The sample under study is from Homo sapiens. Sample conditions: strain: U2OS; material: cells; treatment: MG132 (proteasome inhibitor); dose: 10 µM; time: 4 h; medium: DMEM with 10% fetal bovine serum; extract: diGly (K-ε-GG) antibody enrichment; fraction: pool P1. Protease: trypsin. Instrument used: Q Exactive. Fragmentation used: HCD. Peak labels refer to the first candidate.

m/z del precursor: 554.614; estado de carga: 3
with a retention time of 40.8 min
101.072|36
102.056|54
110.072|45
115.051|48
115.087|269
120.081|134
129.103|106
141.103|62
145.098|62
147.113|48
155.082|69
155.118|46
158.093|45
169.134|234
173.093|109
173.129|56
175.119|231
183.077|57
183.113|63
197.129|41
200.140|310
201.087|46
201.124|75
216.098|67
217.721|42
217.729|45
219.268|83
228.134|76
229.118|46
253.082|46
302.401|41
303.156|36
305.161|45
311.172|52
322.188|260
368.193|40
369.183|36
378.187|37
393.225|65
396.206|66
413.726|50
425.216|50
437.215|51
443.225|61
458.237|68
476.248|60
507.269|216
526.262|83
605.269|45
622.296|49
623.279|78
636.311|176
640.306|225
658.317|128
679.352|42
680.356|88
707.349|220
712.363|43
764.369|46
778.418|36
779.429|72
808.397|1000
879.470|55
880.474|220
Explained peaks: 175.119 is y_1 +R, 322.188 is y_2 +F, 393.225 is y_3 +A, 507.269 is y_4 +N, 636.311 is y_5 +E, 707.349 is y_6 +A, 808.397 is y_7 +T, 201.087 is b_2 +EA, 443.225 is b_3 +K(+114.04), 658.317 is b_5 +TN, 378.187 is b_6++ +P, 158.093 is y_1-NH3, 305.161 is y_2-NH3, 183.077 is b_2-H2O, 425.216 is b_3-H2O, 526.262 is b_4-H2O, 640.306 is b_5-H2O, 369.183 is b_6-H2O++, 102.056 is a_1, 173.093 is a_2, 169.134 is internal-PV-CO, 173.129 is internal-VT-CO, 183.113 is internal-VT-H2O, 197.129 is internal-PV, 201.124 is internal-VT, 216.098 is internal-TN, 311.172 is internal-NPV, 458.237 is internal-K(+114.04)TN, 120.081 is imm. F
ID: EAK(+114.04)TNPVTAENAFR, 99%
Mods: a diglycine remnant of ubiquitin on K3
Elemental formula: C70H112N22O25
Monoisotopic mass: 1660.8169 Da
Matched intensity: 61%
Bonds covered: 11 of 13
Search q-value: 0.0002
Precursor neutral mass: 1660.820 Da
Order not shown by the fragments: E1-A2, T4-N5